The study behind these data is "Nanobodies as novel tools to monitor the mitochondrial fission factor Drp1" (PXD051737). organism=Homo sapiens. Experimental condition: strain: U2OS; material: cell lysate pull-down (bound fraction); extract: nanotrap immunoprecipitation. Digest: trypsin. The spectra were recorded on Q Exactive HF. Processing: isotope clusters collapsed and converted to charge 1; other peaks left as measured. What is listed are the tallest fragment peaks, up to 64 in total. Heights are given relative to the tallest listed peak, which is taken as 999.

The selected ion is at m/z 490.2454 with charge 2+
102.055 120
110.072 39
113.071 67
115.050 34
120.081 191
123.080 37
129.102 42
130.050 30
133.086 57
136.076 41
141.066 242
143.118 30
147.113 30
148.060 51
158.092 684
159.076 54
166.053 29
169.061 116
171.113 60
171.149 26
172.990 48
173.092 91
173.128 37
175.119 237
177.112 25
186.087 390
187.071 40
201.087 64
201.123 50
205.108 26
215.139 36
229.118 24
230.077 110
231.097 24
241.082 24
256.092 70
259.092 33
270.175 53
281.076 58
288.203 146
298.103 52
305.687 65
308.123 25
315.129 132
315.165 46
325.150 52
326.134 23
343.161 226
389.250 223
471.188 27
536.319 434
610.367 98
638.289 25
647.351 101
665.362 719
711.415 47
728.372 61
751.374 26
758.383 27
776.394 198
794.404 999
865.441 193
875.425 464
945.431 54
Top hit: NAEEFTLR (99%)
Mods: none
Monoisotopic mass: 978.4771 Da
Matched intensity: 66%
Bonds covered: 7 of 7
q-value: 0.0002
Protein: Ubiquitin/ISG15-conjugating enzyme E2 L6 (UBE2L6, O14933)
Protein positions: 139-146
Species: Homo sapiens
Order not shown by the fragments: none
Fragment ions: 175.119 is y1, 288.203 is y2, 389.250 is y3, 536.319 is y4, 665.362 is y5, 794.404 is y6, 865.441 is y7, 186.087 is b2, 315.129 is b3, 647.351 is y5-18, 776.394 is y6-18, 169.061 is b2-17, 298.103 is b3-17, 158.092 is a2, 173.092 is int AE-28, 201.087 is int AE, 215.139 is int TL, 231.097 is int EE-28, 241.082 is int EE-18, 259.092 is int EE, 102.055 is E immonium, 120.081 is F immonium